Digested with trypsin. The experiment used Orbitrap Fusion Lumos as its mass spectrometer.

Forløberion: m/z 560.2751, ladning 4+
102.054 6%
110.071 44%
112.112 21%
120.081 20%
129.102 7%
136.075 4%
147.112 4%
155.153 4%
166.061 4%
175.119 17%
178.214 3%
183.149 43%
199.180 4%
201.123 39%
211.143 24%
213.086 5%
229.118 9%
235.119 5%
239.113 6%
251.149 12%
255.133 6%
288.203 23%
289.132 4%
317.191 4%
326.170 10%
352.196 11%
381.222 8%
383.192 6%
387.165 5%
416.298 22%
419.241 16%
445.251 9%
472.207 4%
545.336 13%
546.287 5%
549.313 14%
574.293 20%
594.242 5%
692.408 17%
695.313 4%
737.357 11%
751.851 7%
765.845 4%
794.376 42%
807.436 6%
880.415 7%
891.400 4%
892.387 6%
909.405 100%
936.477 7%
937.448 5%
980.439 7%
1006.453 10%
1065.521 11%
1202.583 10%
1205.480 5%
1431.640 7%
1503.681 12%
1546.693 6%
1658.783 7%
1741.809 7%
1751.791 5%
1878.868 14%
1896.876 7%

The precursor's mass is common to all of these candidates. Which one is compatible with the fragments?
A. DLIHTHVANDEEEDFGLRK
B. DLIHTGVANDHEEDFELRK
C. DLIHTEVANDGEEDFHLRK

B - DLIHTGVANDHEEDFELRK.

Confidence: high
Peak labels:
147.112  y1
416.298  y3
545.336  y4
692.408  y5
936.477  y7
1065.521  y8
1202.583  y9
751.851  y12++
1658.783  y14
880.415  y15++
1896.876  y16
229.118  b2
807.436  b8
1431.640  b13
1546.693  b14
129.102  y1-H2O
1741.809  y15-H2O
1878.868  y16-H2O
201.123  a2
352.196  internal IHT
102.054  Imm-E
110.071  Imm-H
120.081  Imm-F